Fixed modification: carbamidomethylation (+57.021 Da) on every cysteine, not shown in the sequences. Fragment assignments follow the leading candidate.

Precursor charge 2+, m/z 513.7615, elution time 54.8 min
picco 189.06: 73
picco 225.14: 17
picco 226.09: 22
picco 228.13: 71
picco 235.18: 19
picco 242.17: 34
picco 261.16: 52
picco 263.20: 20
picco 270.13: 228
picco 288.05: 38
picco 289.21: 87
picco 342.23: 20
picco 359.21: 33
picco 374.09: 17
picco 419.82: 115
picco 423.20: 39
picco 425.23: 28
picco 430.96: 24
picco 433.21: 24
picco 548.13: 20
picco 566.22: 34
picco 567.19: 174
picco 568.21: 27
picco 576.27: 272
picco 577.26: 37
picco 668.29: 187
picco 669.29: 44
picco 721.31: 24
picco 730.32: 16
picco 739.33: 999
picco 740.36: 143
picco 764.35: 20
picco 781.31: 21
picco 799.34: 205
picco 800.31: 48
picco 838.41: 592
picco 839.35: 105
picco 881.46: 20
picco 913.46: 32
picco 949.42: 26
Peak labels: 261.16 [y2 +NK], 576.27 [y5 +DSI], 739.33 [y6 +Y], 838.41 [y7 +V], 419.82 [y7^2], 189.06 [b2 +ST], 288.05 [b3 +V], 566.22 [b5 +YD], 721.31 [y6-H2O], 270.13 [b3-H2O], 433.21 [b4-H2O], 548.13 [b5-H2O], 423.20 [a4], 577.26 [y5+i], 740.36 [y6+i], 839.35 [y7+i]
Candidate: STVYDSINK
Estimated probability: 99%
Next best: none
PTMs: none
Calculated monoisotopic mass: 1025.5029 Da
Precursor error: +5.4 ppm
Backbone bonds with an ion: 5 of 8
Protein: Serine protein kinase (B9G79_17180, A0A1Z3NCL3)
Protein positions: 187-195
Residues whose order the peaks leave open: S1-T2, S6-I7, N8-K9

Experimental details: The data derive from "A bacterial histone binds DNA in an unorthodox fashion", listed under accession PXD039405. Experimental condition: organism: Bdellovibrio bacteriovorus; material: cells; extract: sucrose gradient top fraction (soluble cytosolic proteins); method: LTQ Orbitrap Velos, CID, 120 min stepped gradient. The proteins were cleaved with trypsin. Precursors were fragmented using CID. Fragments were measured at unit resolution, so match them within 0.5 m/z.